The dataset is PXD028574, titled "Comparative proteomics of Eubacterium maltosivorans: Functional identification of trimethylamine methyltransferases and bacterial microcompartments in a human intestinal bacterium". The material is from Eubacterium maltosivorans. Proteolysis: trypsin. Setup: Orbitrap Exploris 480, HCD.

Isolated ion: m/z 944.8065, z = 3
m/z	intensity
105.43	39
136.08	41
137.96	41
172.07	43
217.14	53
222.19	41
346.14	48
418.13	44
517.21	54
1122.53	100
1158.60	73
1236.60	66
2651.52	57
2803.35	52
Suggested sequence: NGDMVVVDGLKGQAVINPTDDELAAYK 0.60
Measured neutral mass: 2831.398 Da
Peak assignments: [(136.08, "imm(Y)"), (172.07, "b2"), (346.14, "int. DMV"), (418.13, "b4"), (517.21, "b5"), (1122.53, "y10"), (1158.60, "y22²⁺")]